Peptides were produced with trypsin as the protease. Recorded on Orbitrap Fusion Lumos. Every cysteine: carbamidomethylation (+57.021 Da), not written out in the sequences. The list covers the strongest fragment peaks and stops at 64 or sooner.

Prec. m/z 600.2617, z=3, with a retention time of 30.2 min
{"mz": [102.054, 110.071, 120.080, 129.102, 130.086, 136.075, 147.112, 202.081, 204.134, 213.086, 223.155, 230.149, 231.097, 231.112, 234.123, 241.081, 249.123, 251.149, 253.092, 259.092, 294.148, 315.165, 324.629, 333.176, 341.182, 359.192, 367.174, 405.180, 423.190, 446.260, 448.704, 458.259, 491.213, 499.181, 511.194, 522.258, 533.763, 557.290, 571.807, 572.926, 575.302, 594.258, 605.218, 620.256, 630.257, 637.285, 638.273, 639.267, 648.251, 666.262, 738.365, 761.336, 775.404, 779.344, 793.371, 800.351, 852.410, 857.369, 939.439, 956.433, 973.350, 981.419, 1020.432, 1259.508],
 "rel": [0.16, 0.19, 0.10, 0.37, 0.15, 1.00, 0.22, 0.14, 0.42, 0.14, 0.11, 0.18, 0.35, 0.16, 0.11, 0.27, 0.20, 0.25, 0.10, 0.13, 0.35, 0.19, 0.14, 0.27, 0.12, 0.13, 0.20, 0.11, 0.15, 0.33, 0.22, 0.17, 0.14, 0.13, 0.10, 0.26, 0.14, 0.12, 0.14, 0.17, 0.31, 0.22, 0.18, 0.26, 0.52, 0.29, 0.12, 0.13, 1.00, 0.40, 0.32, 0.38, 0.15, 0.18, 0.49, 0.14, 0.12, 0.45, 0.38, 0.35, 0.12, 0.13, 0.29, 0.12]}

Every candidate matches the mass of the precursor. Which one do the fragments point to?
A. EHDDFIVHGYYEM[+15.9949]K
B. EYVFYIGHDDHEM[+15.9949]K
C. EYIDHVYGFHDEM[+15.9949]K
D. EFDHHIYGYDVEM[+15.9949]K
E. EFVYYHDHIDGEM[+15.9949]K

Best fit: D
How many b and y ions does each candidate match? 3 for A, 3 for B, 3 for C, 11 for D and 3 for E.

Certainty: 0.99
Peak assignments:
102.054  a1
110.071  Imm-H
120.080  Imm-F
129.102  y1-H2O
130.086  y1-NH3
136.075  Imm-Y
147.112  y1
223.155  int. HI-CO
230.149  y2-CH4SO
249.123  a2
251.149  int. HI
253.092  int. DH
294.148  y2
324.629  b5-H2O^2+
359.192  y3-CH4SO
405.180  y3-H2O
423.190  y3
458.259  y4-CH4SO
491.213  b8-H2O^2+
499.181  int. YGYD
511.194  b4-H2O
522.258  y4
594.258  precursor-H2O^3+
620.256  y5-NH3
630.257  b10-H2O^2+
637.285  y5
639.267  b10^2+
648.251  b5-H2O
666.262  b5
761.336  b6-H2O
779.344  b6
793.371  y7-CH4SO
800.351  y6
857.369  y7
956.433  y8-CH4SO
981.419  b8-H2O
1020.432  y8
1259.508  b10-H2O